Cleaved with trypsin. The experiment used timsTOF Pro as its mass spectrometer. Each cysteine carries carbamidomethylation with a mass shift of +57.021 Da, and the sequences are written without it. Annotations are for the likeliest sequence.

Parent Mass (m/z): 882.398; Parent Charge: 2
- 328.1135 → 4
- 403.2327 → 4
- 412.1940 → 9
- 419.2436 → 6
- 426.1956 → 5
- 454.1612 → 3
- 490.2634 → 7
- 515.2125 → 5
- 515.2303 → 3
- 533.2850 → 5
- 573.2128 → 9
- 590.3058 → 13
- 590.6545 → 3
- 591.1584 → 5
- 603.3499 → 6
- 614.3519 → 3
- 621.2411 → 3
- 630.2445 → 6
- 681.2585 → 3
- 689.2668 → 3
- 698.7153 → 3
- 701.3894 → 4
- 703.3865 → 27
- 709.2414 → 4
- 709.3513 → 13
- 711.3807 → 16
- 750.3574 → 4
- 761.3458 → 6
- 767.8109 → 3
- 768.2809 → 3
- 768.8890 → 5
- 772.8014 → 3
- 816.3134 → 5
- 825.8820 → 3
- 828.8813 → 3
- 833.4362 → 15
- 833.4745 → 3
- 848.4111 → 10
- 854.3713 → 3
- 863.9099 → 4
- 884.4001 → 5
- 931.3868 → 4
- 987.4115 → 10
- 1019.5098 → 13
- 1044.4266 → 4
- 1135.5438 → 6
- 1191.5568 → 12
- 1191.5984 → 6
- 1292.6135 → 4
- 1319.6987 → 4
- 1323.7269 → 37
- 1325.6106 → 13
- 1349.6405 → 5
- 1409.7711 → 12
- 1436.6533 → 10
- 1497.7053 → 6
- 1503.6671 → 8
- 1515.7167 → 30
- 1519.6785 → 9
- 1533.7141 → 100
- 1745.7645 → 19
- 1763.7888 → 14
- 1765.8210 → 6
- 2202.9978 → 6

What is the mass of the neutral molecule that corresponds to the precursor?
The calculation (m/z − 1.00728) × 2 returns 1762.781 Da.

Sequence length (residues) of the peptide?
Its length is 16 residues.

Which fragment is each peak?
mz,ion
403.2327,y3
490.2634,y4
603.3499,y5
833.4362,y7
1019.5098,y8
1191.5568,y10
1292.6135,y11
1349.6405,y12
1436.6533,y13
1533.7141,y14
328.1135,b3
573.2128,b6
630.2445,b7
1515.7167,y14-H2O
454.1612,b5-H2O
515.2125,internal-PSGTGD

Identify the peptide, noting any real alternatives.
DDPSGTGDWETLSDLR
ID confidence: strong, 90%